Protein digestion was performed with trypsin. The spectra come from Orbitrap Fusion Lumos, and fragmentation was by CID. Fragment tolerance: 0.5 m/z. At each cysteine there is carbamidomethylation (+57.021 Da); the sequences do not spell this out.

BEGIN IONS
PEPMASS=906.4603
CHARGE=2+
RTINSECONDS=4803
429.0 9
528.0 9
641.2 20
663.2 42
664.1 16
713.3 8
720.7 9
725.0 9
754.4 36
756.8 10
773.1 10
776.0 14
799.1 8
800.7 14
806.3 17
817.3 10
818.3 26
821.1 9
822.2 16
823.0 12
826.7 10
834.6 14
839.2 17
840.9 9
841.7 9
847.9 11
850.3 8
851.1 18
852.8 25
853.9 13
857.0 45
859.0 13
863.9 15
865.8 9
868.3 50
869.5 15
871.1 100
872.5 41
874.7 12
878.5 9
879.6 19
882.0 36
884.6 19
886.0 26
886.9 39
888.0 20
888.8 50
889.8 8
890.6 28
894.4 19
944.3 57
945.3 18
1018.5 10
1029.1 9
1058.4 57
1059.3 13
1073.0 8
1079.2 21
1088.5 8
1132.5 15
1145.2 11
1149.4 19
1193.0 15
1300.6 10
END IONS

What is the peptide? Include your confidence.
1. ALDLVEINPAIGNDSDR, secure

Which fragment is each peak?
| m/z | ion |
|---|---|
| 641.2 | b6 |
| 663.2 | y6 |
| 664.1 | y6 isotope |
| 754.4 | b7 |
| 756.8 | y14²⁺ |
| 850.3 | b8-H2O |
| 868.3 | b8 |
| 871.1 | y16²⁺ |
| 944.3 | y9 |
| 945.3 | y9 isotope |
| 1018.5 | b10-H2O |
| 1058.4 | y10 |
| 1059.3 | y10 isotope |
| 1132.5 | b11-NH3 |
| 1300.6 | y12 |

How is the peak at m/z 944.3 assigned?
Peak at m/z 944.3, assigned y9: the last 9 residues (PAIGNDSDR), charge 1+.

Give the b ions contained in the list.
b6, b7 and b8.

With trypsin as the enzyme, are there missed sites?
Missed cleavages: none.